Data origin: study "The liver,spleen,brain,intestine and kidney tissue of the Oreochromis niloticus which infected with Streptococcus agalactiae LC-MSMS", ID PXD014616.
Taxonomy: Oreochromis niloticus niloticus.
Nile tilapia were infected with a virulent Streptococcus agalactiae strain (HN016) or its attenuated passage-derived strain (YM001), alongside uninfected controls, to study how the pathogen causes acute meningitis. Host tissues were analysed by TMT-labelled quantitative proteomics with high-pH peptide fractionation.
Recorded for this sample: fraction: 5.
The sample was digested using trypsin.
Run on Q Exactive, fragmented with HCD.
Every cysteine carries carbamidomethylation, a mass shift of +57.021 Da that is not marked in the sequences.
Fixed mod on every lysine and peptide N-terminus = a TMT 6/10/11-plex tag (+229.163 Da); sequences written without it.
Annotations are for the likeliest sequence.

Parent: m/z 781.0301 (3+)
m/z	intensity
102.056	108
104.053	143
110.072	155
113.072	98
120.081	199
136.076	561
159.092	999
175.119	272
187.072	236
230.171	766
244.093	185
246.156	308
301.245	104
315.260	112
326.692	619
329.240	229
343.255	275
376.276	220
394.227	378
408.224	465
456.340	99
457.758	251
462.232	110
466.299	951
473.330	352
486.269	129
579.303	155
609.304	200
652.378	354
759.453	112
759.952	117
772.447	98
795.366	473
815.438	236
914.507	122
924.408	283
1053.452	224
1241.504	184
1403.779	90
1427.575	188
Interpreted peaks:
175.12 y1
246.16 y2
462.23 y4
609.30 y5
795.37 y7
924.41 y8
1053.45 y9
1241.50 y11
1427.58 y13
329.24 b1
466.30 b2
652.38 b3
326.69 b3^2
815.44 b4
408.22 b4^2
914.51 b5
457.76 b5^2
486.27 b6^2
579.30 b8^2
301.25 a1
187.07 GE internal
244.09 GEG internal
102.06 imm. E
104.05 imm. M
110.07 imm. H
120.08 imm. F
136.08 imm. Y
159.09 imm. W
230.17 intact tag
Candidate: VHWYVGEGMEEGEFSEAR (99%)
PTMs: only the fixed ones
Theoretical neutral mass: 2340.0684 Da
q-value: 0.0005
Measured neutral mass: 2340.068 Da
Order taken from the database: G12-E13, S15-E16